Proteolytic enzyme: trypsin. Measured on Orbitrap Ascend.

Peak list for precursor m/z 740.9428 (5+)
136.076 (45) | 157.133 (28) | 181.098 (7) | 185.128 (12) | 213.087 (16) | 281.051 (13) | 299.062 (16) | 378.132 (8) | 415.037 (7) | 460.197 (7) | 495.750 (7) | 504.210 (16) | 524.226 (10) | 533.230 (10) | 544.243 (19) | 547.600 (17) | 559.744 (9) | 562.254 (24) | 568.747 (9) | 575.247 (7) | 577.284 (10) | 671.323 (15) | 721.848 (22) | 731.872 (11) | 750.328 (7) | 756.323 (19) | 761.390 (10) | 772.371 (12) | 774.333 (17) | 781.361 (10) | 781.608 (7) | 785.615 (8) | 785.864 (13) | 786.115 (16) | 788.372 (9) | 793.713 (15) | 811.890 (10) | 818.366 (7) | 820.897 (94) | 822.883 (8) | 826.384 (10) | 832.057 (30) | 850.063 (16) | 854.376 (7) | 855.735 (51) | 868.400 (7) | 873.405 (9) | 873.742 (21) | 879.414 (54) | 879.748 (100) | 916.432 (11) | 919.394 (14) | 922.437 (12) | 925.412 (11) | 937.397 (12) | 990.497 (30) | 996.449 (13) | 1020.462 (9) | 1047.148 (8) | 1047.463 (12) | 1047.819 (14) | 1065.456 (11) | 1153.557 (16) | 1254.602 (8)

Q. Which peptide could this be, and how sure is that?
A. {"ALTEM[Oxidation]PDYQAADERPNNQPTTSTYGTANTENRK": "99%"}

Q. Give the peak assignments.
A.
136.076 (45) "Y immonium" | 157.133 (28) "a2" | 181.098 (7) "unassigned" | 185.128 (12) "b2" | 213.087 (16) "int PD" | 281.051 (13) "unassigned" | 299.062 (16) "unassigned" | 378.132 (8) "int TEM[Oxidation]" | 415.037 (7) "unassigned" | 460.197 (7) "unassigned" | 495.750 (7) "y9^2+" | 504.210 (16) "int PDYQ" | 524.226 (10) "unassigned" | 533.230 (10) "unassigned" | 544.243 (19) "b5-H2O" | 547.600 (17) "y15^3+" | 559.744 (9) "unassigned" | 562.254 (24) "b5" | 568.747 (9) "unassigned" | 575.247 (7) "int PDYQA" | 577.284 (10) "y10^2+" | 671.323 (15) "y12^2+" | 721.848 (22) "y13^2+" | 731.872 (11) "unassigned" | 750.328 (7) "unassigned" | 756.323 (19) "b7-H2O" | 761.390 (10) "y6" | 772.371 (12) "y14^2+" | 774.333 (17) "b7" | 781.361 (10) "unassigned" | 781.608 (7) "unassigned" | 785.615 (8) "unassigned" | 785.864 (13) "unassigned" | 786.115 (16) "unassigned" | 788.372 (9) "unassigned" | 793.713 (15) "y21^3+" | 811.890 (10) "y15-H2O^2+" | 818.366 (7) "unassigned" | 820.897 (94) "y15^2+" | 822.883 (8) "unassigned" | 826.384 (10) "unassigned" | 832.057 (30) "y22^3+" | 850.063 (16) "unassigned" | 854.376 (7) "unassigned" | 855.735 (51) "y23^3+" | 868.400 (7) "unassigned" | 873.405 (9) "b8-CH4SO" | 873.742 (21) "unassigned" | 879.414 (54) "y24^3+" | 879.748 (100) "y24^3+ iso1" | 916.432 (11) "unassigned" | 919.394 (14) "b8-H2O" | 922.437 (12) "unassigned" | 925.412 (11) "unassigned" | 937.397 (12) "b8" | 990.497 (30) "y9" | 996.449 (13) "unassigned" | 1020.462 (9) "unassigned" | 1047.148 (8) "y28^3+" | 1047.463 (12) "unassigned" | 1047.819 (14) "unassigned" | 1065.456 (11) "b9" | 1153.557 (16) "y10" | 1254.602 (8) "y11"

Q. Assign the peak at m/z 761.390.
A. m/z 761.390 is assigned as y6, that is, the last 6 residues (NTENRK), charge 1+.

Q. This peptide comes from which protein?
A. Condensin complex subunit dpy-26 (dpy-26, G5EGE9), residues 1091 to 1123.

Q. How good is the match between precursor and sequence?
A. m/z calculated: 740.9414. Resulting error: +1.9 ppm.

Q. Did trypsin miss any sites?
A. It contains 1, located after R32.